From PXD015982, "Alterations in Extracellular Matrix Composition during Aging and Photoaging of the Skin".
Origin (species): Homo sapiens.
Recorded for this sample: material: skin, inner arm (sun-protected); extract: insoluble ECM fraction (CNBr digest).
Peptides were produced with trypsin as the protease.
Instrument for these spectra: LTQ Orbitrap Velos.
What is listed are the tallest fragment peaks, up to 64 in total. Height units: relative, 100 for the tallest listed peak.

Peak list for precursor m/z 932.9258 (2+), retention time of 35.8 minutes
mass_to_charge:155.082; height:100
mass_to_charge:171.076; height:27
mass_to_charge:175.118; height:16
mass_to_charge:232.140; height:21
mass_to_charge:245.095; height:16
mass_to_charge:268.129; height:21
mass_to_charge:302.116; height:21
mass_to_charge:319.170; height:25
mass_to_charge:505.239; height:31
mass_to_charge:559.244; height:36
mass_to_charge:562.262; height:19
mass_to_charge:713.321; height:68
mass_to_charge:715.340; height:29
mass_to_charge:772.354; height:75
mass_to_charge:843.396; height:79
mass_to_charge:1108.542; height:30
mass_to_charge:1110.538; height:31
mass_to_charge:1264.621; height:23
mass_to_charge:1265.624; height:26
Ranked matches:
#1 GP(+15.99)P(+15.99)GP(+15.99)M(+15.99)GPPGLAGPP(+15.99)GESGR (uncertain, 45%)
#2 GPP(+15.99)GP(+15.99)M(+15.99)GPP(+15.99)GLAGPP(+15.99)GESGR (outside chance, 5%)
#3 GPP(+15.99)GPM(+15.99)GP(+15.99)P(+15.99)GLAGPP(+15.99)GESGR (outside chance, 5%)
Peak annotations for the leading candidate: y1 175.12; y2 232.14; y3 319.17; y5 505.24; y7 715.34; y8 772.35; y9 843.40; y12 1110.54; y14 1264.62; b2 171.08; internal GP 155.08; internal GPP(+15.99) 268.13; internal M(+15.99)GP 302.12; y14 13C 1265.62